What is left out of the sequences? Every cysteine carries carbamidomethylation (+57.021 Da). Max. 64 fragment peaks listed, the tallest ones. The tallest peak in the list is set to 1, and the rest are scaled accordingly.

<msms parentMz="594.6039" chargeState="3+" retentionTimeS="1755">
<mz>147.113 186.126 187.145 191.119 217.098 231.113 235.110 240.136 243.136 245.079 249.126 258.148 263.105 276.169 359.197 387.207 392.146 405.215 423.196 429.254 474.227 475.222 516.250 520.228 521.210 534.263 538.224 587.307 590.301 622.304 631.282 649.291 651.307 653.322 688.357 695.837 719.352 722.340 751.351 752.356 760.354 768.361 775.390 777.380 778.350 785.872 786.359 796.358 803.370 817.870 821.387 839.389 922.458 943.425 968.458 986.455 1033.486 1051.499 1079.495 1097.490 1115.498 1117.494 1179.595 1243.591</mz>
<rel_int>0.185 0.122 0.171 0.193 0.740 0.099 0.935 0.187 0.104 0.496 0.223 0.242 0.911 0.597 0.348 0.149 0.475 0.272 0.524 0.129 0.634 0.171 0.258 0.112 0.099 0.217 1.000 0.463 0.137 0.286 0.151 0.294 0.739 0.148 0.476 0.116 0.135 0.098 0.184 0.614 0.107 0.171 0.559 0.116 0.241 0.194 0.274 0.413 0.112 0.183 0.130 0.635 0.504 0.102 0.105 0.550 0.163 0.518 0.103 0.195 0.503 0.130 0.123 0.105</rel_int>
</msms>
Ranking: {"FDEFKEFSTLDM(ox)EK": 0.99}
Mods: oxidation on M12
Calculated mass: 1780.7866 Da
Precursor mass error: +1.9 ppm
Bond coverage: 12 of 13
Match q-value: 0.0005
Protein: Oxidoreductase, NAD-binding domain protein (wlbA, D5RFG6)
Location: 346-359
Observed mass: 1780.790 Da
Peak assignments: 538.22: y4, 235.11: a2, 263.11: b2, 651.31: y5, 839.39: y7, 752.36: y6, 775.39: y7-CH4SO, 986.46: y8, 423.20: y3, 1051.50: y9-CH4SO, 922.46: y8-CH4SO, 1115.50: y9, 245.08: int(DE), 688.36: y6-CH4SO, 392.15: b3, 587.31: y5-CH4SO, 796.36: b6, 359.20: y3-CH4SO, 622.30: y10^2, 405.22: int(EFK), 258.15: y2-H2O, 778.35: b6-H2O, 534.26: int(EFKE), 1097.49: y9-H2O, 785.87: y13-CH4SO^2, 147.11: y1, 751.35: y12-H2O^2, 817.87: y13^2, 768.36: a6, 387.21: int(EFK-H2O), 590.30: y10-CH4SO^2, 821.39: y7-H2O, 1179.60: y10-CH4SO, 695.84: y11^2, 760.35: y12^2, 1243.59: y10, 968.46: y8-H2O, 943.43: b7, 521.21: b4-H2O

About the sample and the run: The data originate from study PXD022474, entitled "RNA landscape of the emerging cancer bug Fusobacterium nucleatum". Derived from Fusobacterium nucleatum subsp. nucleatum ATCC 23726. Recorded for this sample: strain: ATCC 23726. Enzyme used for proteolysis: trypsin. Acquisition details: instrument Orbitrap Fusion, fragmentation HCD.